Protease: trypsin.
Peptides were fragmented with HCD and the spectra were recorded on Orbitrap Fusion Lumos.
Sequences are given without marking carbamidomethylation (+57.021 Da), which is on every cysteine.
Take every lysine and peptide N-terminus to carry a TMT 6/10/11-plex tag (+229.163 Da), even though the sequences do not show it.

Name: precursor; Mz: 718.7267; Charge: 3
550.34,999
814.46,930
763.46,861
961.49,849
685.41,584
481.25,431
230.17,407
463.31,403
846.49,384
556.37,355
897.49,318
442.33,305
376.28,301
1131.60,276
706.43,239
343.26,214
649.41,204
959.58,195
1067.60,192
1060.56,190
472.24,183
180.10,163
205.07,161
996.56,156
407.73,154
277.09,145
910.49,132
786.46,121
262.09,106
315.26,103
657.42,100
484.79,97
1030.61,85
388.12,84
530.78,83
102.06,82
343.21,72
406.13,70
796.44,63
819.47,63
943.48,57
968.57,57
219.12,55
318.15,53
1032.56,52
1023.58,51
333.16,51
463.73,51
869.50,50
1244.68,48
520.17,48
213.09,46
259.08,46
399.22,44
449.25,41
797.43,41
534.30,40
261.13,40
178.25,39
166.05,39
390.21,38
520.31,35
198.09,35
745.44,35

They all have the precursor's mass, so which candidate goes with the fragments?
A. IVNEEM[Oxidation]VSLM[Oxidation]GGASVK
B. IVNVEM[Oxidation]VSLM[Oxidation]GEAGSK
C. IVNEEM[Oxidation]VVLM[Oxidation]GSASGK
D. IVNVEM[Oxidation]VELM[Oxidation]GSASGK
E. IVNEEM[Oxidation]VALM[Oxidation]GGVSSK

E, sequence IVNEEM[Oxidation]VALM[Oxidation]GGVSSK. Number of matched b and y ions: 8 for A, 5 for B, 8 for C, 4 for D and 17 for E.

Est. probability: 99%
Fragment matches: 102.06 immonium E | 205.07 int. M[Oxidation]G | 230.17 tag ion | 259.08 int. EM[Oxidation]-H2O | 261.13 int. LM[Oxidation] | 262.09 int. M[Oxidation]GG | 277.09 int. EM[Oxidation] | 315.26 a1 | 318.15 int. M[Oxidation]VA | 343.26 b1 | 376.28 y1 | 388.12 int. EEM[Oxidation]-H2O | 406.13 int. EEM[Oxidation] | 442.33 b2 | 463.31 y2 | 520.17 int. NEEM[Oxidation] | 550.34 y3 | 556.37 b3 | 649.41 y4 | 657.42 a4 | 685.41 b4 | 706.43 y5 | 745.44 y6-H2O | 763.46 y6 | 786.46 a5 | 796.44 b5-H2O | 797.43 b5-NH3 | 814.46 b5 | 846.49 y7-CH4SO | 897.49 b6-CH4SO | 910.49 y7 | 943.48 b6-H2O | 959.58 y8-CH4SO | 961.49 b6 | 996.56 b7-CH4SO | 1023.58 y8 | 1030.61 y9-CH4SO | 1032.56 a7 | 1060.56 b7 | 1067.60 b8-CH4SO | 1131.60 b8 | 1244.68 b9